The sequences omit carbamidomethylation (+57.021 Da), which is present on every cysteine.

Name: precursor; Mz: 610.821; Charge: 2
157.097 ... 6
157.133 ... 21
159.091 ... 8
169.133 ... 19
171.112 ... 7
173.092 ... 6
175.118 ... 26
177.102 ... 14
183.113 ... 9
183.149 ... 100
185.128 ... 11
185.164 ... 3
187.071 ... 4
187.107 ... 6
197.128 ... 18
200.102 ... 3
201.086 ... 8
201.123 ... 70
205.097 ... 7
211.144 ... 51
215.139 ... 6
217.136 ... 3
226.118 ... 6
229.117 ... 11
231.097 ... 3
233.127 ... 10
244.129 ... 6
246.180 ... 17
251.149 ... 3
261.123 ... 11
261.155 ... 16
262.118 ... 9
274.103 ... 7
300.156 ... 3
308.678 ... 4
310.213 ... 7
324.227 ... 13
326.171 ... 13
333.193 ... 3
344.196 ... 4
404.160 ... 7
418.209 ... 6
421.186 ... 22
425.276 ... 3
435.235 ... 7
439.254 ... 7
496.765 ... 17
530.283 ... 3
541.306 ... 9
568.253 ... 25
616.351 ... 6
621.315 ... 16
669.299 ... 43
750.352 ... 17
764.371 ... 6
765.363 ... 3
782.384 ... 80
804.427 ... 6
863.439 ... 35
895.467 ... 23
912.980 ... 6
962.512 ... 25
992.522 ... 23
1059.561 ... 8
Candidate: DLPILTFCNK
Estimated confidence: 99%
Modified residues: only the fixed ones | Calculated mass: 1219.6271 Da | Explained intensity: 41% | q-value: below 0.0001 | From protein: Peptide chain release factor 3 (prfC, Q5LQ01) | Location: 139-148 | Organism: Ruegeria pomeroyi | Neutral mass: 1219.627 Da | Order not shown by the fragments: D1-L2, N9-K10
Peaks accounted for: {"201.123": "a2+", "229.117": "b2+", "244.129": "y2-NH3+", "261.155": "y2+", "324.227": "int(LPI)", "326.171": "b3+", "404.160": "y3-NH3+", "421.186": "y3+", "425.276": "int(PILT)", "439.254": "b4+", "496.765": "y8++", "568.253": "y4+", "669.299": "y5+", "764.371": "y6-H2O+", "765.363": "y6-NH3+", "782.384": "y6+", "895.467": "y7+", "992.522": "y8+"}

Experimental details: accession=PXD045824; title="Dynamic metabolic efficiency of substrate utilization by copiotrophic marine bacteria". Organisms in this study: Alteromonas macleodii and Ruegeria pomeroyi DSS-3. Conditions of this sample: strain: DSS-3; material: cells; medium: acetate. The enzyme used for digestion was trypsin. Data were collected on Orbitrap Fusion.